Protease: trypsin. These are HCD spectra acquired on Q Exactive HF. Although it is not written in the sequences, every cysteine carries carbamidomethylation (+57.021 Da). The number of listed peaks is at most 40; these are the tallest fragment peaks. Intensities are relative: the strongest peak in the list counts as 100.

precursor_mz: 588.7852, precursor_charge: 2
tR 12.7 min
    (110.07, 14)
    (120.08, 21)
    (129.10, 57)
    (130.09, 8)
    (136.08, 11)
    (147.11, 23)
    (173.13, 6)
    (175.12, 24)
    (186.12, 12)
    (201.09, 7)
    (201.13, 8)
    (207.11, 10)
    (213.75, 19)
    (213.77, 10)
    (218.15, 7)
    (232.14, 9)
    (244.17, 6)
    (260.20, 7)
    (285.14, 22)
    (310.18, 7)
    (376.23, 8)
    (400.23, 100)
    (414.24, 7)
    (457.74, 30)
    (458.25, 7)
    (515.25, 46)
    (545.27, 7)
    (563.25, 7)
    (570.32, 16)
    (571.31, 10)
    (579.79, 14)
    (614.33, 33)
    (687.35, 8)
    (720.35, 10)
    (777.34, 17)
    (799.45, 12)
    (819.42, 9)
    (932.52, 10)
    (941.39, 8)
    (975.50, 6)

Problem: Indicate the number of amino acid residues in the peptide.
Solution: A total of 11 residues.

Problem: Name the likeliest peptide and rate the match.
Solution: FN(deam)DGKVDPAGR [firm, 98%]

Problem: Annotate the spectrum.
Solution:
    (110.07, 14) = ?
    (120.08, 21) = Imm-F
    (129.10, 57) = ?
    (130.09, 8) = ?
    (136.08, 11) = ?
    (147.11, 23) = ?
    (173.13, 6) = ?
    (175.12, 24) = y1
    (186.12, 12) = int(GK)
    (201.09, 7) = ?
    (201.13, 8) = ?
    (207.11, 10) = ?
    (213.75, 19) = ?
    (213.77, 10) = ?
    (218.15, 7) = ?
    (232.14, 9) = y2
    (244.17, 6) = ?
    (260.20, 7) = ?
    (285.14, 22) = ?
    (310.18, 7) = ?
    (376.23, 8) = ?
    (400.23, 100) = y4
    (414.24, 7) = ?
    (457.74, 30) = y9++
    (458.25, 7) = ?
    (515.25, 46) = y5
    (545.27, 7) = ?
    (563.25, 7) = b5
    (570.32, 16) = ?
    (571.31, 10) = ?
    (579.79, 14) = p-H2O++
    (614.33, 33) = y6
    (687.35, 8) = ?
    (720.35, 10) = ?
    (777.34, 17) = b7
    (799.45, 12) = y8
    (819.42, 9) = ?
    (932.52, 10) = ?
    (941.39, 8) = ?
    (975.50, 6) = ?

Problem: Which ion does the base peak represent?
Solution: The ion observed at m/z 400.23 is y4. It represents the last 4 residues (PAGR), charge 1+.

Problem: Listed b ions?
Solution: b5 and b7.

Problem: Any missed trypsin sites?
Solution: Missed after K5; count 1.